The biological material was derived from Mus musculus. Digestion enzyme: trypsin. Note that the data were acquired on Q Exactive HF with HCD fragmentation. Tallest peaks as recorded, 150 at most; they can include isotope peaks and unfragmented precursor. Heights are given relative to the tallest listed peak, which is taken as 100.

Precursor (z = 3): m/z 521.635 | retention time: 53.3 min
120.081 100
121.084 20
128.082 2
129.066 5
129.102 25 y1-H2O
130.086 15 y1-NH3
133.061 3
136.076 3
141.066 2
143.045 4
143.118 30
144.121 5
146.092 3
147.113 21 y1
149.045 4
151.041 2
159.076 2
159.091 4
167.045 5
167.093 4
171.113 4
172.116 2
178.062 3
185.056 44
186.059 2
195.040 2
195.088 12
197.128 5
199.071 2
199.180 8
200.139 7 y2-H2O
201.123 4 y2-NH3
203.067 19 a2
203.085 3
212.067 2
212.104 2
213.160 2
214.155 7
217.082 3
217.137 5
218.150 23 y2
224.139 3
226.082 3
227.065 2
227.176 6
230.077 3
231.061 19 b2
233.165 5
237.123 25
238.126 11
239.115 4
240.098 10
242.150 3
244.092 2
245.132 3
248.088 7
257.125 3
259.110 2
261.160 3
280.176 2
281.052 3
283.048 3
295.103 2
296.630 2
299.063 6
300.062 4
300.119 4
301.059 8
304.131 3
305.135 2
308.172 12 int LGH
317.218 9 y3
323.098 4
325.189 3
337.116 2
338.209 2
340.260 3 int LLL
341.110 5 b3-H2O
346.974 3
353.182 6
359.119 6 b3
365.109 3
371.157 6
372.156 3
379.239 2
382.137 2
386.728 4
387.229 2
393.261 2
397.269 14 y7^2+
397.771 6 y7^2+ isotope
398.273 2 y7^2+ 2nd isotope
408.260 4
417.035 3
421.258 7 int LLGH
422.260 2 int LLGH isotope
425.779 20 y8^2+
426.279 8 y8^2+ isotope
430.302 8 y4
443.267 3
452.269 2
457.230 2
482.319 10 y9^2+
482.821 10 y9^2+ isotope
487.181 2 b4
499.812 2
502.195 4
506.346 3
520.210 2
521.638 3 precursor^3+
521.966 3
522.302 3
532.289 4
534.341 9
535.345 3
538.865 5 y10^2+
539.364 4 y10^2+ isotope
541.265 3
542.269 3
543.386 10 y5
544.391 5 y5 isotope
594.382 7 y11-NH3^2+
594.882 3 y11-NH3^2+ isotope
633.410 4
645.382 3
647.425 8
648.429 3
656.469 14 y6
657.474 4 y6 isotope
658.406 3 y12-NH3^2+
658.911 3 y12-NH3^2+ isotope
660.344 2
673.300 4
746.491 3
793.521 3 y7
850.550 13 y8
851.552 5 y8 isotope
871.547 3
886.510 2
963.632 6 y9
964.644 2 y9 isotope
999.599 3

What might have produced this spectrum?
DDQQLLGHLLLVAK
ID confidence: very strong

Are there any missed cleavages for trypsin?
None.

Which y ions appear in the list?
y1, y2, y3, y4, y5, y6, y7, y8, y9 and y10.

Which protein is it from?
Adenosine 5'-monophosphoramidase HINT2 (Hint2, Q9D0S9), residues 106 to 119.